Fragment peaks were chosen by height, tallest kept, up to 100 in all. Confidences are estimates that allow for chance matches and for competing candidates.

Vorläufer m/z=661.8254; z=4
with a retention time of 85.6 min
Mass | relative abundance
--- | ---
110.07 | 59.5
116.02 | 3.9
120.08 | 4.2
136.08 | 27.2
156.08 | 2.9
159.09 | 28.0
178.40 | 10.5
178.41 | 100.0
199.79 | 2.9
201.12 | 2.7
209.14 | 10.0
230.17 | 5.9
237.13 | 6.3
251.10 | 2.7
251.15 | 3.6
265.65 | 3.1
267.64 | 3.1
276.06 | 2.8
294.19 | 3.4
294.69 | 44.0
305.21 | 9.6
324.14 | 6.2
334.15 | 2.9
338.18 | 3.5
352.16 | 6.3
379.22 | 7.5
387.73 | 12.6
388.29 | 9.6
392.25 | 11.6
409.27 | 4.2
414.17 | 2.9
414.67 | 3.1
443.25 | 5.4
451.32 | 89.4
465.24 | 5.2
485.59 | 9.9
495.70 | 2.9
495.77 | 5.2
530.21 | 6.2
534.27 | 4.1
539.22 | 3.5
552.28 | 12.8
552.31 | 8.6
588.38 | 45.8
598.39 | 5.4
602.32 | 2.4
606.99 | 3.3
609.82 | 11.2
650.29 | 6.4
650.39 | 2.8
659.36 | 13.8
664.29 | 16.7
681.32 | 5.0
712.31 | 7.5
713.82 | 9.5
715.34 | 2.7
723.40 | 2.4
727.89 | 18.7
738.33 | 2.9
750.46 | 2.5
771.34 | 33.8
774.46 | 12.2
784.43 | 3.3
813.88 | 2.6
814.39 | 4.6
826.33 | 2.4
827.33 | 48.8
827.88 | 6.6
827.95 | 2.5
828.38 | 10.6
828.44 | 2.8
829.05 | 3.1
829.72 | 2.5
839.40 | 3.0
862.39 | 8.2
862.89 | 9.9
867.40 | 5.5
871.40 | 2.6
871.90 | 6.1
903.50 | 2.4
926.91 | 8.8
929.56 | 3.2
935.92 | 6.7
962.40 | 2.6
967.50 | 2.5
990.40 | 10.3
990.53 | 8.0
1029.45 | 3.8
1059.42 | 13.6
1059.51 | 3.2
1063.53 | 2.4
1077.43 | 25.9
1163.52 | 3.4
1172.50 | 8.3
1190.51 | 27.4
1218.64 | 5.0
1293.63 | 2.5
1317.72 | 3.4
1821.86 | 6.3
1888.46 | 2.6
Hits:
#1 (tmtpro)-SC(cam)C(cam)DYSLHVDISEWHK(tmtpro), almost certain, 99%
Molecular formula: C103[13C]14H176N26[15N]4O35S2
Mass error: +0.7 ppm
Share of listed intensity explained: 74%
Bonds covered: 15 of 15
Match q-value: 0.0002
Protein: Dihydropyrimidinase-related protein 2 (DPYSL2, Q16555)
Location: 131-146
Species: Homo sapiens
Order not shown by the fragments: none
Assignments: 110.07 [immonium H]; 136.08 [immonium Y]; 159.09 [immonium W]; 201.12 [internal SL]; 209.14 [internal HV-CO]; 237.13 [internal HV]; 251.10 [internal YS]; 251.15 [internal LH]; 276.06 [internal C(cam)D]; 294.69 [y2++]; 305.21 [whole tag]; 324.14 [internal WH]; 338.18 [internal SLH]; 352.16 [internal HVD]; 379.22 [y3-NH3++]; 387.73 [y3++]; 392.25 [b1]; 443.25 [y4-H2O++]; 451.32 [y1]; 465.24 [internal LHVD]; 485.59 [y9+++]; 495.77 [y5++]; 534.27 [b2-H2O]; 552.28 [b2]; 552.31 [y6++]; 588.38 [y2]; 609.82 [y7++]; 659.36 [y8++]; 664.29 [b8++]; 712.31 [b3]; 713.82 [b9++]; 727.89 [y9++]; 771.34 [b10++]; 774.46 [y3]; 784.43 [y10++]; 827.33 [b4]; 827.88 [b11++]; 827.95 [y11++]; 828.38 [b11++ isotope]; 862.39 [b12-H2O++]; 862.89 [b12-H2O++ isotope]; 871.40 [b12++]; 903.50 [y4]; 926.91 [b13-H2O++]; 935.92 [b13++]; 962.40 [a5]; 990.40 [b5]; 990.53 [y5]; 1059.42 [b6-H2O]; 1077.43 [b6]; 1172.50 [b7-H2O]; 1190.51 [b7]; 1218.64 [y7]; 1317.72 [y8]

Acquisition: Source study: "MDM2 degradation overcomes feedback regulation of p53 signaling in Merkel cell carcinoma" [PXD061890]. Sample origin: Homo sapiens. Cells lysed in 8 M urea/EPPS, reduced (TCEP), alkylated (iodoacetamide), methanol-chloroform precipitated, trypsin digested, TMT labelled and fractionated; analysed on Orbitrap Fusion Lumos. The peptides come from proteins digested with trypsin. Fragment spectra were generated by HCD and measured on Orbitrap Fusion Lumos.